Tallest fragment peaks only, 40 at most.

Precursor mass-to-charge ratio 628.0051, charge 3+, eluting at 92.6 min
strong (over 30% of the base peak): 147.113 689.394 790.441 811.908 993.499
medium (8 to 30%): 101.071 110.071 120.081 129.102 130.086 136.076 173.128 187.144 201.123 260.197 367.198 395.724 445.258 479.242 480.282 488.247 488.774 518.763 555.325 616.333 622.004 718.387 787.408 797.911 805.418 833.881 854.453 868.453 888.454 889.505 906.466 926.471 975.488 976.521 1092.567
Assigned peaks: {"y(1)+": 147.11, "y(2)+": 260.20, "y(6)+": 689.39, "y(7)+": 790.44, "y(7)++": 395.72, "y(8)+": 889.51, "y(8)++": 445.26, "y(9)++": 488.77, "b(5)+": 555.33, "b(6)+": 718.39, "b(7)+": 805.42, "b(8)+": 906.47, "b(9)+": 993.50, "b(10)+": 1092.57, "b(15)++": 811.91, "b(16)++": 868.45, "y(1)-H2O+": 129.10, "y(1)-NH3+": 130.09, "b(7)-H2O+": 787.41, "b(8)-H2O+": 888.45, "b(9)-H2O+": 975.49, "b(9)-H2O++": 488.25, "prec-H2O+++": 622.00, "VT-CO internal": 173.13, "VT internal": 201.12, "imm Y": 136.08}
Assignment: [Acetyl]-SGLRVYSTSVTGSREIK
Estimated probability: 0.99
Elemental formula: C80H136N24O28; Theoretical neutral mass: 1880.9956 Da; Bonds covered: 9 of 16; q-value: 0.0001; Protein: SH3 domain-binding glutamic acid-rich-like protein 3 (SH3BGRL3, Q9H299); Taxon: Homo sapiens; Observed mass: 1880.993 Da; Stretches of unproven order: S1-V5, G12-E15

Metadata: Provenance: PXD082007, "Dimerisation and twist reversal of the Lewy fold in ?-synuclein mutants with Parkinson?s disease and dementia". Sampled organism(s): Homo sapiens. Sample conditions: material: brain; extract: sarkosyl-insoluble fraction; method: label-free LC-MS/MS, Q Exactive Plus. Digest: trypsin. The spectra were recorded with HCD fragmentation.